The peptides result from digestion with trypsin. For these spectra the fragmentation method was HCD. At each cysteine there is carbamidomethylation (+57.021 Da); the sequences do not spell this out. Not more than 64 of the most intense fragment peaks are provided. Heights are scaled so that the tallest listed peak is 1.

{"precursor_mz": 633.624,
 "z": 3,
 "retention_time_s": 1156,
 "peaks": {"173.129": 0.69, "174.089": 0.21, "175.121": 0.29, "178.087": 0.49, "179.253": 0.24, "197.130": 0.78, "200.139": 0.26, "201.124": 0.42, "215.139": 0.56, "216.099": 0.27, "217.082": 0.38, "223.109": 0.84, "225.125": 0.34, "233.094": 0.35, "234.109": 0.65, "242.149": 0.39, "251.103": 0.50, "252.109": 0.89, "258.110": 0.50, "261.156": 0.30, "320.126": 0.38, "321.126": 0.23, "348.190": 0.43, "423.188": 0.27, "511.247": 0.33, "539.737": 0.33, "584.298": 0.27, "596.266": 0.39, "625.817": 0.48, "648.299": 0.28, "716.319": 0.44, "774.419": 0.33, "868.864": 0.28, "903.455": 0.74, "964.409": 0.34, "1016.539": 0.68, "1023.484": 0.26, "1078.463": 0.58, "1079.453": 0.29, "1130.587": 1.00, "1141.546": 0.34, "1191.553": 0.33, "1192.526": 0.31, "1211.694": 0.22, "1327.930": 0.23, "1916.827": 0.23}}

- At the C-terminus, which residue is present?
  Lysine, K.

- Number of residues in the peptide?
  16 residues in total.

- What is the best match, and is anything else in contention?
  YSSIQEINDNSHYSNK
ID confidence: 99%

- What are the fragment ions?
  223.109 a2
233.094 b2-H2O
251.103 b2
261.156 y2
320.126 b3-H2O
348.190 y3
511.247 y4
539.737 y9 2+
596.266 y10 2+
648.299 y5
716.319 y12-NH3 2+
964.409 y8
1078.463 y9
1191.553 y10

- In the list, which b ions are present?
  b2.

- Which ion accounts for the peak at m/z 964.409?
  The ion at m/z 964.409 is y8, corresponding to the last 8 residues (DNSHYSNK), charge 1+.